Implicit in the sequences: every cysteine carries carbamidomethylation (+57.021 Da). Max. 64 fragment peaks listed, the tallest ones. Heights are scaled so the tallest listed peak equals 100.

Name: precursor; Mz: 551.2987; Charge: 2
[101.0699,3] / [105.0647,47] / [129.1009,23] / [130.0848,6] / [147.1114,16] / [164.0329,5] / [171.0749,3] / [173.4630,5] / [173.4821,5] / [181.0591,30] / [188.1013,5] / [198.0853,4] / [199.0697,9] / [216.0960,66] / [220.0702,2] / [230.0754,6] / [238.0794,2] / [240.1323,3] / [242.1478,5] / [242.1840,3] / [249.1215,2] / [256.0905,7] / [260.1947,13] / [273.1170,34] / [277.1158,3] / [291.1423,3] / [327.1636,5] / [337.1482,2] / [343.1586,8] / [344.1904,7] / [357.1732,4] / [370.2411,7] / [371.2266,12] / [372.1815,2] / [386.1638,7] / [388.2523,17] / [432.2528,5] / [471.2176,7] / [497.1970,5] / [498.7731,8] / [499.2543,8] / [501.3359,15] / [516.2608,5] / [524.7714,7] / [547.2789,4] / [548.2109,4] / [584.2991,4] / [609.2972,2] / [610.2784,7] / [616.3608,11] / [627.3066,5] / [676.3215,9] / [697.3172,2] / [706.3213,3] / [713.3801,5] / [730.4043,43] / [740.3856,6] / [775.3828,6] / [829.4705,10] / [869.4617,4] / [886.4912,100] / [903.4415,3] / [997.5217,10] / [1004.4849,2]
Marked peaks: 101.0699 (immonium Q) | 129.1009 (y1-H2O) | 130.0848 (y1-NH3) | 147.1114 (y1) | 188.1013 (a2) | 198.0853 (b2-H2O) | 199.0697 (b2-NH3) | 216.0960 (b2) | 230.0754 (internal-ND) | 242.1478 (internal-IQ) | 242.1840 (y2-H2O) | 256.0905 (b3-NH3) | 260.1947 (y2) | 273.1170 (b3) | 343.1586 (internal-NDI) | 344.1904 (a4) | 357.1732 (internal-DIQ) | 370.2411 (y3-H2O) | 371.2266 (y3-NH3) | 372.1815 (b4) | 386.1638 (internal-GVND) | 388.2523 (y3) | 471.2176 (internal-NDIQ) | 498.7731 (y9-H2O^2) | 501.3359 (y4) | 616.3608 (y5) | 713.3801 (y6-NH3) | 730.4043 (y6) | 829.4705 (y7) | 869.4617 (y8-NH3) | 886.4912 (y8) | 997.5217 (y9-NH3)
Interpretation: SQGVNDIQIK, probability 0.99
PTMs: none
Molecular formula: C46H80N14O17
Share of listed intensity explained: 70%
Bond coverage: 8 of 9
From protein: Tryptophan 2,3-dioxygenase (TDO2, A0A498NRY6)
Measured neutral mass: 1100.583 Da
Residues whose order the peaks leave open: S1-Q2

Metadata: The sample was taken from Labeo rohita. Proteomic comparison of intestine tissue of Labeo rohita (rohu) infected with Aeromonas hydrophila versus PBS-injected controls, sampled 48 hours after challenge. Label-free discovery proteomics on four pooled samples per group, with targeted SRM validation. The sample: material: intestine tissue; treatment: vehicle (PBS injection); time: 48 hours post infection. Digest: trypsin. Tandem mass spectra were obtained on Orbitrap Fusion by means of HCD fragmentation.